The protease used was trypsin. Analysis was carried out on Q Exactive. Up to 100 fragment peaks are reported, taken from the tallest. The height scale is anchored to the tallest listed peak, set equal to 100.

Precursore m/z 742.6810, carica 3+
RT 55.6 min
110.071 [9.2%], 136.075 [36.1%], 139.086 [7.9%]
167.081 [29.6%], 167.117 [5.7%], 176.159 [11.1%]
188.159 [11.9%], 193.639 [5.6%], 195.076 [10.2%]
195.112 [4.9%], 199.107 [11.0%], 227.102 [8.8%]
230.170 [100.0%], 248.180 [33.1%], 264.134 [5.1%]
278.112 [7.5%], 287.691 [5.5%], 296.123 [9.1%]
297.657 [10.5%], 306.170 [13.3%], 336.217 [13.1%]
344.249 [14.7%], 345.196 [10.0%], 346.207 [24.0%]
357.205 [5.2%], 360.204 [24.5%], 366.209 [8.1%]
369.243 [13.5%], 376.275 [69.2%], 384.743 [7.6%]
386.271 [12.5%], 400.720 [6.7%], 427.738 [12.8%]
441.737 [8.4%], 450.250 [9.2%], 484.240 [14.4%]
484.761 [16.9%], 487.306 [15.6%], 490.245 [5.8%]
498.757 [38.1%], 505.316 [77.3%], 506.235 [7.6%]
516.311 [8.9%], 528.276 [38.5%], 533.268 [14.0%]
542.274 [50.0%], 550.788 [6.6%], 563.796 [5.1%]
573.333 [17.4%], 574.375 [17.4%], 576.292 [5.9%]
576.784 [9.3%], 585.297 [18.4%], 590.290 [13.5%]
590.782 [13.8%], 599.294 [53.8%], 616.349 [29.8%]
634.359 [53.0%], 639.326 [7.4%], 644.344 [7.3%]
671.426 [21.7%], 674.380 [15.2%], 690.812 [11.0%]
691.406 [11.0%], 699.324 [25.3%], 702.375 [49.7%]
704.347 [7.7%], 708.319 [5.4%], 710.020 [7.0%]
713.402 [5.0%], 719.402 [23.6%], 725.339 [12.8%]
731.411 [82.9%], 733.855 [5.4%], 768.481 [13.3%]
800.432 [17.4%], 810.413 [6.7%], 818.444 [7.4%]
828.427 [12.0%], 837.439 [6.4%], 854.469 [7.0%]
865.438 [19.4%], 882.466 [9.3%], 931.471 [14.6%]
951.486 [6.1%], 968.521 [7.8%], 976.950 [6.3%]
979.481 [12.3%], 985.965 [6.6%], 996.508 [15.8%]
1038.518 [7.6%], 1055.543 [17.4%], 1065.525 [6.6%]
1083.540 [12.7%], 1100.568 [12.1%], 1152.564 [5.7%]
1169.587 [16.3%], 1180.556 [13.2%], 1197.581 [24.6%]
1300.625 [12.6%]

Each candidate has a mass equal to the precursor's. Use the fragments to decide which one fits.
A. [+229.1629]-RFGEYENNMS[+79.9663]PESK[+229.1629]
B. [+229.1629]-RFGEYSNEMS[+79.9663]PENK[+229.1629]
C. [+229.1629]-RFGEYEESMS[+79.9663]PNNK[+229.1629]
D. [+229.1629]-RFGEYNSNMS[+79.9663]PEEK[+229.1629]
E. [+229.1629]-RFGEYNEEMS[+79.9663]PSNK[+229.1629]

Option: D; peptide: [+229.1629]-RFGEYNSNMS[+79.9663]PEEK[+229.1629].

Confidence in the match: firm
Peak annotations: 136.075 imm. Y, 193.639 b1²⁺, 199.107 internal PE-CO, 227.102 internal PE, 230.170 intact tag, 278.112 internal YN, 357.205 y4-H2O²⁺, 360.204 b4²⁺, 366.209 y4²⁺, 376.275 y1, 386.271 b1, 400.720 y5-H3PO4²⁺, 441.737 b5²⁺, 487.306 y2-H2O, 490.245 b6-NH3²⁺, 498.757 b6²⁺, 505.316 y2, 516.311 b2-NH3, 533.268 b7-H2O²⁺, 542.274 b7²⁺, 573.333 b3-NH3, 590.290 b8-H2O²⁺, 590.782 b8-NH3²⁺, 599.294 b8²⁺, 616.349 y3-H2O, 634.359 y3, 691.406 a4, 699.324 b10-H3PO4²⁺, 702.375 b4-NH3, 710.020 precursor-H3PO4³⁺, 713.402 y4-H2O, 719.402 b4, 731.411 y4, 800.432 y5-H3PO4, 854.469 a5, 865.438 b5-NH3, 882.466 b5, 931.471 y6-H3PO4, 979.481 b6-NH3, 996.508 b6, 1055.543 a7, 1065.525 b7-H2O, 1083.540 b7, 1169.587 a8, 1180.556 b8-NH3, 1197.581 b8